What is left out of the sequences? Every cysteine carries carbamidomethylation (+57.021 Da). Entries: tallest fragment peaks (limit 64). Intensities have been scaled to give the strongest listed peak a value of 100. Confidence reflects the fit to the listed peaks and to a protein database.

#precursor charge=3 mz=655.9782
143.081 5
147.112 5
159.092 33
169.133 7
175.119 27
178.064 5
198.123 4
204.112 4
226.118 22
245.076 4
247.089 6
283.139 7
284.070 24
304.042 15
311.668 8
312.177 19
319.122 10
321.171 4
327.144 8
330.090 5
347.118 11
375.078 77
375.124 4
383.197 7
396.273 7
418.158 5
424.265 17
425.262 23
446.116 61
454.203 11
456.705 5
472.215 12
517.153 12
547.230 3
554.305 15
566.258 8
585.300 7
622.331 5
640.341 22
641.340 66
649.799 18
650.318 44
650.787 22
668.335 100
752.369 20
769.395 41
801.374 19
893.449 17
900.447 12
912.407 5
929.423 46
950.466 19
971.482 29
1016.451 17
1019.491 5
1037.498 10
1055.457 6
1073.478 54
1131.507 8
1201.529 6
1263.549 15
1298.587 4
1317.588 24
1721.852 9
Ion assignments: 175.119 is y1 +R; 312.177 is y2 +H; 425.262 is y3 +L; 554.305 is y4 +E; 641.340 is y5 +S; 321.171 is y5(2+); 769.395 is y6 +Q; 929.423 is y7 +C; 1016.451 is y8 +S; 1073.478 is y9 +G; 1201.529 is y10 +Q; 1298.587 is y11 +P; 649.799 is y11(2+); 1721.852 is y15; 245.076 is b2 +ED; 472.215 is b4 +AR; 668.335 is b6 +PV; 383.197 is b7(2+) +P; 893.449 is b8 +Q; 950.466 is b9 +G; 1037.498 is b10 +S; 752.369 is y6-17; 912.407 is y7-17; 456.705 is y7-17(2+); 1055.457 is y9-18; 454.203 is b4-18; 1019.491 is b10-18; 640.341 is a6; 198.123 is internal-PQ-28; 226.118 is internal-PQ; 283.139 is internal-PQG; 424.265 is internal-ARPV
Leading candidate: EDARPVPQGSCQSELHR, 99%
Chemical formula: C79H128N28O29S
Theoretical neutral mass: 1964.9123 Da
Error: +0.3 ppm
Matched intensity: 56%
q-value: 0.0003
Protein match: Insulin-like growth factor-binding protein 4 (IGFBP4, P22692)
Protein positions: 164-180
Protein's organism: Homo sapiens
Residues the ladder does not order: E1-D2, A3-R4, P5-V6

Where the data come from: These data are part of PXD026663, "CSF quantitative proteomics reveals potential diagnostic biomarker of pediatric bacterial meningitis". This sample is of Homo sapiens origin. CSF 50 ul, RapigestSF denaturation, DTT reduction, IAM alkylation, overnight trypsin digestion, desalting; nanoLC (EASY-nLC 1000) Q Exactive Plus, 120 min gradient, DDA HCD. The sample: material: cerebrospinal fluid. Proteins were subjected to digestion with trypsin. These are deconvoluted peaks, so an ion of higher charge, the precursor included, can appear at its 1+ m/z.